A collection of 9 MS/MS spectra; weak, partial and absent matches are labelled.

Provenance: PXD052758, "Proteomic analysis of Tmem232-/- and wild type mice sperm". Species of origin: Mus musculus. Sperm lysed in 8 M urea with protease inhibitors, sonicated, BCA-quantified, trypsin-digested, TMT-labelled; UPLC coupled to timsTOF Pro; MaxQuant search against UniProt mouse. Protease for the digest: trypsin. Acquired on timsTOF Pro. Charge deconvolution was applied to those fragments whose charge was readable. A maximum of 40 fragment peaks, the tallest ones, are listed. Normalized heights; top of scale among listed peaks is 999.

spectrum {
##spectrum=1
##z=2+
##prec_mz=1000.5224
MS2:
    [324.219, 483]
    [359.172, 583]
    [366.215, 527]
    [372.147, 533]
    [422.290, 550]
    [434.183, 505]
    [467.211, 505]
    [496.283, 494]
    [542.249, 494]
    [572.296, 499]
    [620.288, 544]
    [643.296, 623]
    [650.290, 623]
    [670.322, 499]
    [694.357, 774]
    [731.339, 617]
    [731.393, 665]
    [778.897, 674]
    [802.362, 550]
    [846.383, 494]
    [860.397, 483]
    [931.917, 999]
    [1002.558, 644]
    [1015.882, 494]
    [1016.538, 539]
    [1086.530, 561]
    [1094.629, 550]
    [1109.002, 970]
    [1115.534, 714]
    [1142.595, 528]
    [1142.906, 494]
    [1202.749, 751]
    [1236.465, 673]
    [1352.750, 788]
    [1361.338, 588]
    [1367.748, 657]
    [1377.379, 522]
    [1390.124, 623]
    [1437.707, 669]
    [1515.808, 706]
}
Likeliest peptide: GEQGLYPLPLLNSALDDGK 0.90
Chemical formula: C89H142N22O30
Precursor error: +2.0 ppm
Precursor neutral mass: 1999.030 Da
Residues the ladder does not order: G1-G4, P7-L8, P9-L15, D16-K19
Assignments: b4 at 372.147, y4 at 434.183, y8-NH3 at 802.362, y11 at 1142.595, y13 at 1352.750, y14 at 1515.808

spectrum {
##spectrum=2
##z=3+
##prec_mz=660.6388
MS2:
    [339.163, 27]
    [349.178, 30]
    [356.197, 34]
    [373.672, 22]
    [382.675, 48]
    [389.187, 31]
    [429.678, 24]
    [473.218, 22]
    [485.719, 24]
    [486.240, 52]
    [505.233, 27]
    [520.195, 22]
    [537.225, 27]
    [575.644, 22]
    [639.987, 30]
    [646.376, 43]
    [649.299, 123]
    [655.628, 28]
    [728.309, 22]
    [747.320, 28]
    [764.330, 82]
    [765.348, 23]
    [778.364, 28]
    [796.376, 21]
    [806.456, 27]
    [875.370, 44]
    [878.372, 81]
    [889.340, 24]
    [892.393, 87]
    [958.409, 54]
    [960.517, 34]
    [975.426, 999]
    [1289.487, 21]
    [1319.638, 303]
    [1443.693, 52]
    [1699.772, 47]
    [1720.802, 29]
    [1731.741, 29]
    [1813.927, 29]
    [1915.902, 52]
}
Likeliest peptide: FNQM(ox)LNQIPNDYHSSR 0.99
Chemical formula: C84H126N26O28S
Precursor error: -0.5 ppm
Precursor neutral mass: 1978.895 Da
Residues the ladder does not order: F1-M4, L5-N6, S14-R16
Assignments: y3 at 349.178, y6++ at 382.675, internal-QM(ox)L at 389.187, y4 at 486.240, y5 at 649.299, b6-NH3 at 747.320, b6 at 764.330, b7-NH3 at 875.370, y7 at 878.372, b7 at 892.393, y8-NH3 at 958.409, y8 at 975.426, y12 at 1443.693

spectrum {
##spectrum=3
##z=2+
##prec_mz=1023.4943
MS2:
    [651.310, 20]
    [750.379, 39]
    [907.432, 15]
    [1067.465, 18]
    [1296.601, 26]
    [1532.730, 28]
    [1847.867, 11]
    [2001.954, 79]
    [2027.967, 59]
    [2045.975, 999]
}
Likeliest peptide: TPVSEHVTKC(cam)C(cam)SGSLVER 0.90
Chemical formula: C83H140N26O30S2
Precursor error: +3.4 ppm
Precursor neutral mass: 2044.974 Da
Residues the ladder does not order: T1-P2, V3-E5, T8-K9, C11-R18
Assignments: b6 at 651.310, b7 at 750.379, y8 at 907.432, y9 at 1067.465, y11 at 1296.601, y13 at 1532.730, y16 at 1847.867, prec at 2045.975

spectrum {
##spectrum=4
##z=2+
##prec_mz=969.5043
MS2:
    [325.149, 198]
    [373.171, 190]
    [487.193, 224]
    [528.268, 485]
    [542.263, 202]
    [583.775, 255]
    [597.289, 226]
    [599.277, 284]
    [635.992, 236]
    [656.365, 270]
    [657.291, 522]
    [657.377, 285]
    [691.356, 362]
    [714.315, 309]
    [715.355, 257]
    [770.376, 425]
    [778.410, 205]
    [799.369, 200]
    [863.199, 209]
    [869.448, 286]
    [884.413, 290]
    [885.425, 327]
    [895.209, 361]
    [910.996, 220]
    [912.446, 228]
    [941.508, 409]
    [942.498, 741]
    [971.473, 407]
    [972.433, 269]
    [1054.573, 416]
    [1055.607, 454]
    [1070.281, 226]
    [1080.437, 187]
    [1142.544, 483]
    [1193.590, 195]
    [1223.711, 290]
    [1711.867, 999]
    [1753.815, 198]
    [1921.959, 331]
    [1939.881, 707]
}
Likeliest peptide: VQPEEMAVLVADSPISPR 0.60
Precursor neutral mass: 1936.994 Da
Assignments: y6 at 656.365, b6 at 714.315, b8 at 884.413, y9 at 941.508, y10 at 1054.573

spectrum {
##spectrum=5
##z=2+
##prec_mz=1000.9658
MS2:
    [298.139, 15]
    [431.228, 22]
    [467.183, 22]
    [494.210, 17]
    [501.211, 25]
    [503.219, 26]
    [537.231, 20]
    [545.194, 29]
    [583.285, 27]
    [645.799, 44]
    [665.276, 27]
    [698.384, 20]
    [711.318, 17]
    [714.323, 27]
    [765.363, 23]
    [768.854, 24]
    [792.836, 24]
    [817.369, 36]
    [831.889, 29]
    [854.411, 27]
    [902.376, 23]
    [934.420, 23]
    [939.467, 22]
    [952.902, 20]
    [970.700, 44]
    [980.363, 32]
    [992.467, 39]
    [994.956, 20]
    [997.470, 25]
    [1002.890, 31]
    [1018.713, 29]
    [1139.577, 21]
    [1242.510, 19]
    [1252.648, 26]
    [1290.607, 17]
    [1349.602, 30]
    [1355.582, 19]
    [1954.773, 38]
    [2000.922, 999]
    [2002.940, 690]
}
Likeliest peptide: (pyro)-QSVAVNESC(cam)GKC(cam)NQPLAR 0.60
Precursor neutral mass: 1999.917 Da
Assignments: b3 at 298.139, y11++ at 645.799, y6 at 698.384, b7 at 711.318, prec-NH3++ at 992.467, y11 at 1290.607

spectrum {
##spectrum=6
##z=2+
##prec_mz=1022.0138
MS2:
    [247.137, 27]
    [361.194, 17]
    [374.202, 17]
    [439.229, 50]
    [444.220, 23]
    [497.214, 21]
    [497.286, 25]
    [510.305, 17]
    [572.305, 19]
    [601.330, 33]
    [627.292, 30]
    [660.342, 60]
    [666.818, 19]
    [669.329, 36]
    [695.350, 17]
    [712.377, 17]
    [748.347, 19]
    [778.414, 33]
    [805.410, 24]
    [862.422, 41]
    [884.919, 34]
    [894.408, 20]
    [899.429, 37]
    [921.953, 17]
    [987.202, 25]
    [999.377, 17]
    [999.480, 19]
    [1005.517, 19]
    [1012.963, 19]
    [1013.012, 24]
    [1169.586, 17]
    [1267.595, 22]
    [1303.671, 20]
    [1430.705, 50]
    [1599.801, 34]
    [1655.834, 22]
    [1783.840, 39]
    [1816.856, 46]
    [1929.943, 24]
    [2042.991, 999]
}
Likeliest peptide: LLC(cam)GPQASIEISNYPQPR 0.90
Chemical formula: C89H143N25O28S
Precursor error: -6.1 ppm
Precursor neutral mass: 2042.013 Da
Residues the ladder does not order: C3-G4, P5-Q6, S8-N13, P15-R18
Assignments: b4 at 444.220, y4 at 497.286, y5 at 660.342, b6 at 669.329, prec-H2O++ at 1013.012, y11 at 1303.671, y14 at 1599.801, y16 at 1816.856, y17 at 1929.943

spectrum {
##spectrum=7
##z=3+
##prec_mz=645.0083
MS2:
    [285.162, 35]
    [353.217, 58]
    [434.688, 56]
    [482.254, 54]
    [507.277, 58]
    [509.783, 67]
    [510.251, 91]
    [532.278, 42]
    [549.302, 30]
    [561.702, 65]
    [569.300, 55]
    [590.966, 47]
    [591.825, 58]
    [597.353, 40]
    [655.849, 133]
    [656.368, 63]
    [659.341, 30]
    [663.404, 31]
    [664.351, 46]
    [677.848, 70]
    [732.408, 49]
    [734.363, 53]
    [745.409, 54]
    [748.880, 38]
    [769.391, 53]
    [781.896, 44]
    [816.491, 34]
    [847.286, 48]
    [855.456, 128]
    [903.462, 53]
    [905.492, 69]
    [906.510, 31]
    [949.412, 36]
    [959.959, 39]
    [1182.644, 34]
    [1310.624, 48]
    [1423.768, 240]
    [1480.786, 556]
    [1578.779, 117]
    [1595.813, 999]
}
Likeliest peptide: (pyro)-QLIDGLEYLHSQGIVHK 0.90
Chemical formula: C88H137N23O26
Precursor error: -3.8 ppm
Precursor neutral mass: 1932.003 Da
Residues the ladder does not order: Q1-I3, E7-L9, H10-K17
Assignments: b5 at 510.251, y11++ at 655.849, b7-H2O at 734.363, y8 at 905.492, y12 at 1423.768, y13 at 1480.786, y14-NH3 at 1578.779, y14 at 1595.813

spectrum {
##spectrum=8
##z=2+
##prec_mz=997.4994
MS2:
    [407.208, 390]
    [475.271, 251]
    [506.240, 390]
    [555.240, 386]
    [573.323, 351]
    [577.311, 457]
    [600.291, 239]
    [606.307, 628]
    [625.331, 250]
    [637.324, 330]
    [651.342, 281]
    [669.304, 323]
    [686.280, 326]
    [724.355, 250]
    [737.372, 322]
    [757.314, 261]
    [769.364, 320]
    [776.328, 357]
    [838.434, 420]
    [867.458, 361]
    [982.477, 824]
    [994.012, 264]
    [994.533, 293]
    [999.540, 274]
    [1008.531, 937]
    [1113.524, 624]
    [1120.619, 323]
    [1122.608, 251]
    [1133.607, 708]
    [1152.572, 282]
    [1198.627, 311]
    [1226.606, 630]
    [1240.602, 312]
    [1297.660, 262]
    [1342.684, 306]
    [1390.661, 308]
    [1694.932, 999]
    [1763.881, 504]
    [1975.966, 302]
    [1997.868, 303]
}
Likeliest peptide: VMGFGLYLMDGSVSNIYK 0.90
Chemical formula: C91H140N20O26S2
Precursor error: +7.7 ppm
Precursor neutral mass: 1992.984 Da
Residues the ladder does not order: V1-M2, G3-Y7, G11-K18
Assignments: y8 at 867.458, y9 at 982.477, y10 at 1113.524, y11 at 1226.606, y16 at 1763.881

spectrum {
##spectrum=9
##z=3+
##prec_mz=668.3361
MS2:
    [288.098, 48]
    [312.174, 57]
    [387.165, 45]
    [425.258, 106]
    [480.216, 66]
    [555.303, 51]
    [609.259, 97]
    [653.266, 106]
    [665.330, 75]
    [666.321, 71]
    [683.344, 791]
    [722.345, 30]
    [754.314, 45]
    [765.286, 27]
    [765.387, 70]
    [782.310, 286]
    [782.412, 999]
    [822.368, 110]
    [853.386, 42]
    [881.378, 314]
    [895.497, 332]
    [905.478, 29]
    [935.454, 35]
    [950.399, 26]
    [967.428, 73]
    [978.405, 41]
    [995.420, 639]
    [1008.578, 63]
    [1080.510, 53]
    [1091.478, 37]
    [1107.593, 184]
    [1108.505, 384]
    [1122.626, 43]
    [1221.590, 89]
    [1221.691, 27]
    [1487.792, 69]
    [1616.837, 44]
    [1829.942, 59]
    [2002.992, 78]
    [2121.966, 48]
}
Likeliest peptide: (ac)-MNVEHEVNLLVEEIHR 0.99
Chemical formula: C86H139N25O28S
Precursor error: -3.9 ppm
Precursor neutral mass: 2001.986 Da
Residues the ladder does not order: H15-R16
Assignments: b2 at 288.098, y2 at 312.174, b3 at 387.165, y3 at 425.258, internal-NVEH at 480.216, b5 at 653.266, y5-H2O at 665.330, y5-NH3 at 666.321, y5 at 683.344, a6 at 754.314, b6-NH3 at 765.286, y6-NH3 at 765.387, b6 at 782.310, y6 at 782.412, a7 at 853.386, b7 at 881.378, y7 at 895.497, a8 at 967.428, b8 at 995.420, y8 at 1008.578, a9 at 1080.510, b9-NH3 at 1091.478, b9 at 1108.505, y9 at 1122.626, b10 at 1221.590, y10 at 1221.691, y12 at 1487.792, y13 at 1616.837, y15 at 1829.942, prec at 2002.992